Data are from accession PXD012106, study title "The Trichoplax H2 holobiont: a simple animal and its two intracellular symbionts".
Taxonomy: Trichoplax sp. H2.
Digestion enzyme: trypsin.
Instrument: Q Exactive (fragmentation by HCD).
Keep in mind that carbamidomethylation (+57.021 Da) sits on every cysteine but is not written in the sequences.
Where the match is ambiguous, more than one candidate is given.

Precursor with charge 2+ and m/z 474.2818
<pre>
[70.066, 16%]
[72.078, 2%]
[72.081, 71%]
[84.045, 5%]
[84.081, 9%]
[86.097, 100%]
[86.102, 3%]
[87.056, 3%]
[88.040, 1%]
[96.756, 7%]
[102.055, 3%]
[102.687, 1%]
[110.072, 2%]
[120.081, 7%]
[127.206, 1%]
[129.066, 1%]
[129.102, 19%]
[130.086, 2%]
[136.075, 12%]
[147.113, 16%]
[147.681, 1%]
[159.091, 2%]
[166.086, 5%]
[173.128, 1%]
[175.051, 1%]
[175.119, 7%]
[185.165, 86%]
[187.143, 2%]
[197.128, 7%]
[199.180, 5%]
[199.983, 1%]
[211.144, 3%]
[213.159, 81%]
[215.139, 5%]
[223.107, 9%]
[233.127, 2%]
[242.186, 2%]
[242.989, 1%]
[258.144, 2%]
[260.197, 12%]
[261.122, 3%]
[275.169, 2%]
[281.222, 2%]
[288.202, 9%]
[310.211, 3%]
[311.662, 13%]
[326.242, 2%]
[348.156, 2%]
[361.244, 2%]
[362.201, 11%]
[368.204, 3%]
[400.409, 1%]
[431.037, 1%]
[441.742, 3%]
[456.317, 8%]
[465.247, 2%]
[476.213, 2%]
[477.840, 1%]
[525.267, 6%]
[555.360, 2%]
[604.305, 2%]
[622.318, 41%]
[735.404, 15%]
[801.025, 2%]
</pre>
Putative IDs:
  VLLPYSQK (0.99)
Molecular formula: C45H74N10O12; Mass error: +0.3 ppm; Share of listed intensity explained: 80%; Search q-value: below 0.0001; Protein match: Uncharacterized protein (TRIADDRAFT_64278, B3S899); Residues: 58-65; Neutral mass: 946.549 Da
Peak labels: y1 = 147.113, y2 = 275.169, y3 = 362.201, y4 = 525.267, y5 = 622.318, y5^2 = 311.662, y6 = 735.404, y6^2 = 368.204, b2 = 213.159, b3 = 326.242, y1-H2O = 129.102, y1-NH3 = 130.086, y2-NH3 = 258.144, y5-H2O = 604.305, a2 = 185.165, int. LP = 211.144, int. PY-CO = 233.127, int. PY = 261.122, int. PYS = 348.156, int. PYSQ = 476.213, P immonium = 70.066, V immonium = 72.081, Q-NH3 immonium = 84.045, K-NH3 immonium = 84.081, L/I immonium = 86.097, Y immonium = 136.075